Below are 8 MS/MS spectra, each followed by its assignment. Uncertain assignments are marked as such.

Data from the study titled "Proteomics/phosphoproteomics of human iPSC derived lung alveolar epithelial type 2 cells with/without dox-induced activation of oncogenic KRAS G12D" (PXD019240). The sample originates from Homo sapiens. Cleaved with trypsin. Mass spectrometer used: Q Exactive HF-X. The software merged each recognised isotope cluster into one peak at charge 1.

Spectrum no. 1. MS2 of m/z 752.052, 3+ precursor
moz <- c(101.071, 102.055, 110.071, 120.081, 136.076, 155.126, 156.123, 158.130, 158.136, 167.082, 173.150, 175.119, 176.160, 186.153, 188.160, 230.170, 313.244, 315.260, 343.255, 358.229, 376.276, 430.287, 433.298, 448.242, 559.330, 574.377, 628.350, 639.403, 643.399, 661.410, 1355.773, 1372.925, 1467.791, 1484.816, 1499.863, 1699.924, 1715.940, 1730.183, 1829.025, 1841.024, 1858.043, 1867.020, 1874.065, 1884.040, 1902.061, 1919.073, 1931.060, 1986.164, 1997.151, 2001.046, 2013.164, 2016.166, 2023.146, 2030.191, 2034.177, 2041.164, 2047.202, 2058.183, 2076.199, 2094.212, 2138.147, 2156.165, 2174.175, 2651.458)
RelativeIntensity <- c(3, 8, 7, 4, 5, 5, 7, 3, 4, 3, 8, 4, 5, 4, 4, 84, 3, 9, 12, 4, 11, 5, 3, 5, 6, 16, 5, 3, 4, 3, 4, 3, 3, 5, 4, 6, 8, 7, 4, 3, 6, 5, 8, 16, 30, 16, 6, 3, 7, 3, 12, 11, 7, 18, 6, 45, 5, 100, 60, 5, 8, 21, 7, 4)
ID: [TMT6plex]-LSES[Phospho]QLS[Phospho]FRRSPTK[TMT6plex]
P(correct): 60%
Not ruled out: [TMT6plex]-LSES[Phospho]QLSFRRS[Phospho]PTK[TMT6plex], 30%
Positional isomers that this scan does not fully resolve.
Observed mass: 2253.134 Da
Marked peaks for the first candidate:
Q immonium: 101.071
E immonium: 102.055
F immonium: 120.081
cleaved tag: 230.170
a(1): 315.260
b(1): 343.255
y(1): 376.276
b(2): 430.287
b(3): 559.330
y(3): 574.377
b(4)-H3PO4: 628.350
y(4)-H2O: 643.399
y(4): 661.410

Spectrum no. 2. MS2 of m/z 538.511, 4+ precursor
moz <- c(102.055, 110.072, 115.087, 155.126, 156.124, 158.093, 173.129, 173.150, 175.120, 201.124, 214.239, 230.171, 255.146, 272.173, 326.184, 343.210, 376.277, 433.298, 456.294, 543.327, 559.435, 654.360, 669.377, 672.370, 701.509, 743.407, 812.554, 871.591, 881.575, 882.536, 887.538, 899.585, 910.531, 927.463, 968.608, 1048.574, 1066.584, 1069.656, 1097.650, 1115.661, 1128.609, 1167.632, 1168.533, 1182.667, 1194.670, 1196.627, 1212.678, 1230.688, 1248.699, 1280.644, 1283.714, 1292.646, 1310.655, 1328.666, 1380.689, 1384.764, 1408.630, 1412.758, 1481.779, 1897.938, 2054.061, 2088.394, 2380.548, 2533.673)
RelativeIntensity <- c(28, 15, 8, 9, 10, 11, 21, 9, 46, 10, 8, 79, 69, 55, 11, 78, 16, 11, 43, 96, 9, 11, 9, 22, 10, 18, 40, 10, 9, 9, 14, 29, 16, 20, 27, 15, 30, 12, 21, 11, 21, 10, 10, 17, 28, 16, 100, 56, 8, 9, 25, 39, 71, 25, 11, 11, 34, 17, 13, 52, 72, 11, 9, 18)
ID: [TMT6plex]-K[TMT6plex]RS[Phospho]SS[Phospho]EDAESLAPR
P(correct): 75%
Not ruled out: [TMT6plex]-K[TMT6plex]RSS[Phospho]S[Phospho]EDAESLAPR, 20%
Positional isomers that this scan does not fully resolve.
Observed mass: 2150.015 Da
Marked peaks for the first candidate:
E immonium: 102.055
y(1)-NH3: 158.093
int(SL-CO): 173.129
y(1): 175.120
int(SL): 201.124
cleaved tag: 230.171
y(2)-NH3: 255.146
y(2): 272.173
y(3)-NH3: 326.184
y(3): 343.210
y(4): 456.294
y(5): 543.327
a(1): 559.435
y(6)-H2O: 654.360
y(6): 672.370
y(7): 743.407
b(3)-H3PO4: 812.554
a(3): 882.536
b(4)-H3PO4: 899.585
b(3): 910.531
b(5)-H3PO4: 1066.584
b(7)-H3PO4: 1310.655
b(7): 1408.630

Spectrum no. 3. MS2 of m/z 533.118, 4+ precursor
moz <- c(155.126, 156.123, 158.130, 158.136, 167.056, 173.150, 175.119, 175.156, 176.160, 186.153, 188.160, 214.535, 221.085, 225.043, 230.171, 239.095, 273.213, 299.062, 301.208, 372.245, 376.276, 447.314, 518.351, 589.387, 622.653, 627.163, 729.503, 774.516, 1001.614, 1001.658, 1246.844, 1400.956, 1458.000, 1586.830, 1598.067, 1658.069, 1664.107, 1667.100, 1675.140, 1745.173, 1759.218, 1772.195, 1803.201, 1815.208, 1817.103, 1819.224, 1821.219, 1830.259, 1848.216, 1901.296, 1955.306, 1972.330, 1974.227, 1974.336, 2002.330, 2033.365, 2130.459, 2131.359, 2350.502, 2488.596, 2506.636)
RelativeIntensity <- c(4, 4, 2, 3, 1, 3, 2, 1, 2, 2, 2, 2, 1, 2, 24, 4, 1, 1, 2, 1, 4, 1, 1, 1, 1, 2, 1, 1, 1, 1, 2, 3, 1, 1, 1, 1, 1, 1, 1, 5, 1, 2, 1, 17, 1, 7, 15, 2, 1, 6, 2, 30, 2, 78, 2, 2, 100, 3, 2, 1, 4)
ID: [TMT6plex]-AAK[TMT6plex]PK[TMT6plex]K[TMT6plex]AAAK[TMT6plex]
P(correct): 90%
PTMs: a TMT 6/10/11-plex tag on the N-terminus, a TMT 6/10/11-plex tag on K3, a TMT 6/10/11-plex tag on K5, a TMT 6/10/11-plex tag on K6 and a TMT 6/10/11-plex tag on K10 | Calculated mass: 2128.4434 Da | Observed mass: 2128.443 Da
Marked peaks:
cleaved tag: 230.171
a(1): 273.213
b(1): 301.208
b(2): 372.245
y(1): 376.276
y(2): 447.314
y(3): 518.351
y(4): 589.387
b(3): 729.503
y(7): 1400.956

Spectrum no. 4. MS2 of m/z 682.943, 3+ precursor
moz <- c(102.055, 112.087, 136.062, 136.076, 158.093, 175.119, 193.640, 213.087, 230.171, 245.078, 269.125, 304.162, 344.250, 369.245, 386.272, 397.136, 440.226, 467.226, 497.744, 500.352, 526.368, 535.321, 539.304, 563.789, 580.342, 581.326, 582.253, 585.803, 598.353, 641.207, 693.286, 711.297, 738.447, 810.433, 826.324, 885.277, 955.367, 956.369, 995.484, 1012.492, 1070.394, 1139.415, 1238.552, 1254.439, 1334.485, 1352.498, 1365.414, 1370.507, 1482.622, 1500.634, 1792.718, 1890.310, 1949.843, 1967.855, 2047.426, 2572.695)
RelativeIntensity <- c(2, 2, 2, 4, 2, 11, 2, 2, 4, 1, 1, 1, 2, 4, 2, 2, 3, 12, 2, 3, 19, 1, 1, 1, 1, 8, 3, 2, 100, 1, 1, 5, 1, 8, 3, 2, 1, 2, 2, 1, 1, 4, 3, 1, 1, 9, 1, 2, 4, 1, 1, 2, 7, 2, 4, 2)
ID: [TMT6plex]-RPDPDS[Phospho]DEDEDYER
P(correct): 99%
PTMs: a TMT 6/10/11-plex tag on the N-terminus and phosphorylation on S6 | Calculated mass: 2045.8054 Da | Observed mass: 2045.807 Da
Marked peaks:
E immonium: 102.055
R-NH3 immonium: 112.087
Y immonium: 136.076
y(1)-NH3: 158.093
y(1): 175.119
b(1)^2: 193.640
int(PD): 213.087
cleaved tag: 230.171
int(DE): 245.078
y(2): 304.162
b(1): 386.272
b(6)-H3PO4^2: 440.226
y(3): 467.226
b(7)-H3PO4^2: 497.744
b(3)-H2O: 580.342
b(3)-NH3: 581.326
y(4): 582.253
b(3): 598.353
y(5)-H2O: 693.286
y(5): 711.297
b(5): 810.433
y(6): 826.324
y(7): 955.367
y(8): 1070.394
y(9)-H3PO4: 1139.415
b(9)-H3PO4: 1238.552
y(10)-H3PO4: 1254.439
b(11)-H3PO4: 1482.622

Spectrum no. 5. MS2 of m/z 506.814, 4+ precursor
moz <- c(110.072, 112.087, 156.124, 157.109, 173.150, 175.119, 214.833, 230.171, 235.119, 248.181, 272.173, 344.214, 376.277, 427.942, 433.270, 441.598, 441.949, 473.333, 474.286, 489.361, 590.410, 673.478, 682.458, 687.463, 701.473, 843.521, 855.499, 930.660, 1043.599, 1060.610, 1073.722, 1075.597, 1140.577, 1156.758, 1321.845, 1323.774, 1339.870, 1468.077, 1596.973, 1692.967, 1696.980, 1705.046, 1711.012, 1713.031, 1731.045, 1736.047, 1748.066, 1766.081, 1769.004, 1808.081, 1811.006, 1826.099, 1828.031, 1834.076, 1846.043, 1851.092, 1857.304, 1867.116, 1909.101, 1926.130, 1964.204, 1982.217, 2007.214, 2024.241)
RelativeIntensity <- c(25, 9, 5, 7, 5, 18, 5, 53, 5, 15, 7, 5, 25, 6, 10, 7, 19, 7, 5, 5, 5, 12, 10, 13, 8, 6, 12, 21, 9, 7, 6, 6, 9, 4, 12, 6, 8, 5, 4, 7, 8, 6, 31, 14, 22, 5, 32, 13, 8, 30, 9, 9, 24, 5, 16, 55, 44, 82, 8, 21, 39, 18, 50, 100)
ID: [TMT6plex]-NK[TMT6plex]PSQPK[TMT6plex]ERPR
P(correct): 90%
PTMs: a TMT 6/10/11-plex tag on the N-terminus, a TMT 6/10/11-plex tag on K2 and a TMT 6/10/11-plex tag on K7 | Calculated mass: 2023.2259 Da | Observed mass: 2023.227 Da
Marked peaks:
R-NH3 immonium: 112.087
y(1)-H2O: 157.109
y(1): 175.119
cleaved tag: 230.171
y(2): 272.173
b(1): 344.214
a(2): 673.478
b(2): 701.473
y(9): 1323.774
b(8): 1596.973
b(9)-NH3: 1736.047
parent: 2024.241

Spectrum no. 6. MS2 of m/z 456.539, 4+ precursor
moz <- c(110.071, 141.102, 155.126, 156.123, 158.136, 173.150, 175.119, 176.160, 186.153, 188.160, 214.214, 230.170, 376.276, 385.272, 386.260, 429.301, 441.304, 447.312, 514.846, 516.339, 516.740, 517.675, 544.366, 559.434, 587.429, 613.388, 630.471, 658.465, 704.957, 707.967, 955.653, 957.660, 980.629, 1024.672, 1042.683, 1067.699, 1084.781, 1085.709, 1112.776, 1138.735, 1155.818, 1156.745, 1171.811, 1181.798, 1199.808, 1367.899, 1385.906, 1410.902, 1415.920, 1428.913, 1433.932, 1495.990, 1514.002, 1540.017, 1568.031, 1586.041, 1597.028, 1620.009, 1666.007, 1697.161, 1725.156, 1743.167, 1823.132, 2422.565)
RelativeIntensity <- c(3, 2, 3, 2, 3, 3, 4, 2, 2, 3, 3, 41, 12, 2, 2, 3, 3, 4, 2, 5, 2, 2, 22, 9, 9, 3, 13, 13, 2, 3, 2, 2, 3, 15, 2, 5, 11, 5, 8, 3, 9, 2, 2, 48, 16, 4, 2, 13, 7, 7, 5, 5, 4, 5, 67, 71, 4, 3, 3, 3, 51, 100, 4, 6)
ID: [TMT6plex]-K[TMT6plex]APK[TMT6plex]S[Phospho]PAK[TMT6plex]
P(correct): 99%
PTMs: a TMT 6/10/11-plex tag on the N-terminus, a TMT 6/10/11-plex tag on K1, a TMT 6/10/11-plex tag on K4, phosphorylation on S5 and a TMT 6/10/11-plex tag on K8 | Calculated mass: 1822.1253 Da | Observed mass: 1822.127 Da
Marked peaks:
cleaved tag: 230.170
y(1): 376.276
y(2)-H2O: 429.301
y(2): 447.312
y(3): 544.366
a(1): 559.434
b(1): 587.429
y(4)-H3PO4: 613.388
a(2): 630.471
b(2): 658.465
y(6)-H3PO4: 1067.699
a(4): 1084.781
b(4): 1112.776
y(7)-H3PO4: 1138.735
b(5)-H3PO4: 1181.798
parent: 1823.132

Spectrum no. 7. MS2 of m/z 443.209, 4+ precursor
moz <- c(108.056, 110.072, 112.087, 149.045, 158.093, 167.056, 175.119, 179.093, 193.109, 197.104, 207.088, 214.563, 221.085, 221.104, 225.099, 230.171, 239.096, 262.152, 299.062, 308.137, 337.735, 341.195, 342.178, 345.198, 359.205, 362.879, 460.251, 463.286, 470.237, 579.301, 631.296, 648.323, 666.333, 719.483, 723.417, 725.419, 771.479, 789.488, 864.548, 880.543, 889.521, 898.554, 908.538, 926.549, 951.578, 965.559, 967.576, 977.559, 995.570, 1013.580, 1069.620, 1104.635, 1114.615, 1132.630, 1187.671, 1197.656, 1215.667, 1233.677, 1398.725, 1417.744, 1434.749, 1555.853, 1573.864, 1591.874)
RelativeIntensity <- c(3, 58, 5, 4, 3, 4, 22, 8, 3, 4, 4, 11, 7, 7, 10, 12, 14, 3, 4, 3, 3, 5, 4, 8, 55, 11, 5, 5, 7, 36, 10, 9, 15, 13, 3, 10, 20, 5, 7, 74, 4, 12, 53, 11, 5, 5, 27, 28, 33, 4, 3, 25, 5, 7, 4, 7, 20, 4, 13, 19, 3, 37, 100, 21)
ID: [TMT6plex]-DK[TMT6plex]SHS[Phospho]HT[Phospho]PSR
P(correct): 60%
Not ruled out: [TMT6plex]-DK[TMT6plex]S[Phospho]HSHT[Phospho]PSR, 35%
Positional isomers that this scan does not fully resolve.
Observed mass: 1768.807 Da
Marked peaks for the first candidate:
H immonium: 110.072
R-NH3 immonium: 112.087
y(1)-NH3: 158.093
y(1): 175.119
cleaved tag: 230.171
y(2): 262.152
y(3)-H2O: 341.195
y(3)-NH3: 342.178
b(1): 345.198
y(3): 359.205
y(5)-H3PO4: 579.301
b(3)-H2O: 771.479
b(3): 789.488
a(4): 898.554
b(4)-H2O: 908.538
b(4): 926.549
b(5)-H3PO4: 995.570
b(6)-H3PO4: 1132.630

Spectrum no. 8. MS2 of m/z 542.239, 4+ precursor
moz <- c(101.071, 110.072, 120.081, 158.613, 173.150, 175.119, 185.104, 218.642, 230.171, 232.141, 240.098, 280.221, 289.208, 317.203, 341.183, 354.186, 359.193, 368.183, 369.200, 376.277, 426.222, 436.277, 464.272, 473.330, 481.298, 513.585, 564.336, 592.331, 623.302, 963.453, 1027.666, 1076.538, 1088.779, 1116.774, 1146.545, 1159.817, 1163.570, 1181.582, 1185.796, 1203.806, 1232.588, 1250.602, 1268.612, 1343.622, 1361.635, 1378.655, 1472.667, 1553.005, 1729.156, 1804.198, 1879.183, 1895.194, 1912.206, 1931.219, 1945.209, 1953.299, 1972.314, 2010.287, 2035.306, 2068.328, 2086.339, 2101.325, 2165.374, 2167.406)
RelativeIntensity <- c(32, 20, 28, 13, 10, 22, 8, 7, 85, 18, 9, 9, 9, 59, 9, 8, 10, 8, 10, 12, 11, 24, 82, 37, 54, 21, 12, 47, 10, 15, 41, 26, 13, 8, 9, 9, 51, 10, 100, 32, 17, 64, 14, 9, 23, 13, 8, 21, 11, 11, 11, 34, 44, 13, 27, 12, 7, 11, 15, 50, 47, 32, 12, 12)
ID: [TMT6plex]-SFQQS[Phospho]SLSRDS[Phospho]QGHGR
P(correct): 45%
Not ruled out: [TMT6plex]-SFQQS[Phospho]S[Phospho]LSRDSQGHGR, 25%; [TMT6plex]-SFQQS[Phospho]SLS[Phospho]RDSQGHGR, 10%; [TMT6plex]-SFQQSS[Phospho]LSRDS[Phospho]QGHGR, 5%
Positional isomers that this scan does not fully resolve.
Observed mass: 2164.927 Da
Marked peaks for the first candidate:
Q immonium: 101.071
H immonium: 110.072
F immonium: 120.081
y(1): 175.119
y(3)^2: 185.104
cleaved tag: 230.171
y(2): 232.141
a(1): 289.208
b(1): 317.203
y(3): 369.200
y(4): 426.222
a(2): 436.277
b(2): 464.272
a(3): 564.336
b(3): 592.331
y(6)-H3PO4: 623.302
y(11)-H3PO4: 1181.582